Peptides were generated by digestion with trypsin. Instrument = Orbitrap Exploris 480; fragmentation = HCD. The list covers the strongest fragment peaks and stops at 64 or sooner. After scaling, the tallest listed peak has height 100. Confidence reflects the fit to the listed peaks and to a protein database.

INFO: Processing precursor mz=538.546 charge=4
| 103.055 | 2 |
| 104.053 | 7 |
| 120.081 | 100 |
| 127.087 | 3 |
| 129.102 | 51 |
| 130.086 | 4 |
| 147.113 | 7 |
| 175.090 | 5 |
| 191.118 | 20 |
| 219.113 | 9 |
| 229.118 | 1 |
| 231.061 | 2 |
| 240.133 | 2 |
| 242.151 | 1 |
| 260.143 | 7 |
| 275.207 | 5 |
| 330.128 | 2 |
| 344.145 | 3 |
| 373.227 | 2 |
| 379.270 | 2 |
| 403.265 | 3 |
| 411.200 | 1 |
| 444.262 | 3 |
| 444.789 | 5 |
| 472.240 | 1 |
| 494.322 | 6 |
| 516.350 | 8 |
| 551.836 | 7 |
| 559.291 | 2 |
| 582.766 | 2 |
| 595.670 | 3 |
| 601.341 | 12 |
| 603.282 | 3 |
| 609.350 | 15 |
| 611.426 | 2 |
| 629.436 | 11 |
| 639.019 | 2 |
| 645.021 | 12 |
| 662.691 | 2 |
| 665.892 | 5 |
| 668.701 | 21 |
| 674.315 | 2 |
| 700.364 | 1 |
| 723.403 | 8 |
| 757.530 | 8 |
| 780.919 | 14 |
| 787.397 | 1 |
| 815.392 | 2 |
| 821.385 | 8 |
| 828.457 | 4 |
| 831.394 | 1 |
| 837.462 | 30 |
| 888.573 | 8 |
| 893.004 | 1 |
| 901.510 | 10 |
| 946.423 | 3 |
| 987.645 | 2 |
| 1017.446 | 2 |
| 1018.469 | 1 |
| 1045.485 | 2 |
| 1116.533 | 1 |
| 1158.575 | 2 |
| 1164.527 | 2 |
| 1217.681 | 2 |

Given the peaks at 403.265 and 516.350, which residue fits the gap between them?
The gap is 113.085, which matches leucine or isoleucine (L/I), residue mass 113.084.

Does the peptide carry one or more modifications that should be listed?
No, there is none to report.

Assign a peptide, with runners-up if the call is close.
FAMKLDDLDDVMKILQKK [firm]

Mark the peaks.
M immonium 104.053
F immonium 120.081
y1-18 129.102
y1-17 130.086
y1 147.113
a2 191.118
b2 219.113
LD internal 229.118
DD internal 231.061
LQ internal 242.151
MK internal 260.143
y2 275.207
DDV internal 330.128
LDD internal 344.145
MKL internal 373.227
y6^2+ 379.270
y3 403.265
b7^2+ 411.200
y11^3+ 444.262
y7^2+ 444.789
KLDD internal 472.240
y8^2+ 494.322
y4 516.350
y9^2+ 551.836
b10^2+ 582.766
y15^3+ 601.341
y10^2+ 609.350
y5 629.436
y16^3+ 645.021
y11^2+ 665.892
y17^3+ 668.701
y12^2+ 723.403
y6 757.530
y13^2+ 780.919
b7 821.385
y14-18^2+ 828.457
y14^2+ 837.462
y7 888.573
y15-17^2+ 893.004
y15^2+ 901.510
y8 987.645
b10 1164.527
y10 1217.681

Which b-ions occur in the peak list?
b2, b7 and b10.